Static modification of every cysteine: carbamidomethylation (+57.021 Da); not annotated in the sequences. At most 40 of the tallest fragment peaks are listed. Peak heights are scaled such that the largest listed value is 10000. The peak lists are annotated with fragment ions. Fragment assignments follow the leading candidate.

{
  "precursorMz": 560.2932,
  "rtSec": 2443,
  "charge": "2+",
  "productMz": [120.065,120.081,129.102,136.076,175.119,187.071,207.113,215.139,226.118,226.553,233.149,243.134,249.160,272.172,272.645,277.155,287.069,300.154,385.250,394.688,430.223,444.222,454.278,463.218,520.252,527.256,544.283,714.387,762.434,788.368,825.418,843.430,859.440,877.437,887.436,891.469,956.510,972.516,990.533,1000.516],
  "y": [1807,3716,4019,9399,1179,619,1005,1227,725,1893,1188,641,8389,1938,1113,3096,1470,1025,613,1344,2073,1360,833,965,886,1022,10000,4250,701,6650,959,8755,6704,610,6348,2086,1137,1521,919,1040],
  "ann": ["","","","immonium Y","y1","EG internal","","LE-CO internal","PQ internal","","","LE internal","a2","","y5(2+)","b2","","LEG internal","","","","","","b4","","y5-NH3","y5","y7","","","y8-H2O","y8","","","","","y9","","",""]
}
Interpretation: YLEGIPQGSR
Estimated probability: 0.99
Alternative assignments: -
Mods: none | Chemical formula: C49H78N14O16 | Bond coverage: 6 of 9 | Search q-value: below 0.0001 | Protein match: Oxidoreductase, aryl-alcohol dehydrogenase like protein (Ferpe_1012, H9UC78) | Location: 217-226 | Taxon: Fervidobacterium pennivorans | Neutral mass: 1118.572 Da

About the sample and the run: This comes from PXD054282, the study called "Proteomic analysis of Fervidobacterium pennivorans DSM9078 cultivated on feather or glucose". Sample: Fervidobacterium pennivorans DSM 9078. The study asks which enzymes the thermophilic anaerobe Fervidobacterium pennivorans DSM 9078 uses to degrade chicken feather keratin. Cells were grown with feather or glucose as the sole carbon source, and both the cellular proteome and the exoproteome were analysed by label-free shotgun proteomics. Conditions of this sample: strain: DSM 9078; genome: CP003260. The protease here was trypsin. Data acquired on Orbitrap Exploris 480.